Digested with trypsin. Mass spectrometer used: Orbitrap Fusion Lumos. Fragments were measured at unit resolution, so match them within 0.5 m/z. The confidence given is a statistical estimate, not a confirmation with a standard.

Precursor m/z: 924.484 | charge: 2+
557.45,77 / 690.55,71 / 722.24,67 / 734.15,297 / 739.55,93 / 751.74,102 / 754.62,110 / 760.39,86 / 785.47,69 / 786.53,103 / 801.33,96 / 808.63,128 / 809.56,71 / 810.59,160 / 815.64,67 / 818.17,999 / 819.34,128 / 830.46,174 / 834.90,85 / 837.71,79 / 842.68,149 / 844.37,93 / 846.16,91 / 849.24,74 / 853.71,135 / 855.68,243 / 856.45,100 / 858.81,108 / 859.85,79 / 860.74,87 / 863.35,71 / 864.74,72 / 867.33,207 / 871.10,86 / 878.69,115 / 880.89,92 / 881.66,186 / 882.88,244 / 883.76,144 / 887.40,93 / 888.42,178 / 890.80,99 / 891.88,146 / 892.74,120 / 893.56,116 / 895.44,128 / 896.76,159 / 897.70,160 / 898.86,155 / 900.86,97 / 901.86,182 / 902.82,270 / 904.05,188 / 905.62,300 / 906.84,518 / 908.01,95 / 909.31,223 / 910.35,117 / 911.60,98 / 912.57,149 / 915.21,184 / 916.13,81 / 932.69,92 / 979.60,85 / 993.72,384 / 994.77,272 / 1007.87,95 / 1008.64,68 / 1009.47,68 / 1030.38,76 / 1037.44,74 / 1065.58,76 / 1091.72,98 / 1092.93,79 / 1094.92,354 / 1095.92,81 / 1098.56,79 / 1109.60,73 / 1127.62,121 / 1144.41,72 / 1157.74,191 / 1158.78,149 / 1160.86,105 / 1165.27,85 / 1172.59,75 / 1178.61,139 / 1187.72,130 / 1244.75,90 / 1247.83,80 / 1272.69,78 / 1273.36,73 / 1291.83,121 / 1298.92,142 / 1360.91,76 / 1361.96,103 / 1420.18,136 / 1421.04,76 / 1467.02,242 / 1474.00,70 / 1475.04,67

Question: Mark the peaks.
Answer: y5 = 557.45 | y14^2+ = 734.15 | b9 = 754.62 | y16^2+ = 818.17 | b10-H2O = 837.71 | y17^2+ = 853.71 | b10 = 855.68 | y8-H2O = 878.69 | y8 = 896.76 | y9 = 993.72 | y9 isotope = 994.77 | y10 = 1094.92 | y10 isotope = 1095.92 | b13-H2O = 1160.86 | b14 = 1291.83 | y12 = 1298.92 | y14 = 1467.02

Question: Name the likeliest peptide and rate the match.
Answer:
1. AAAPAPAGFTPPELKPDTP: 99%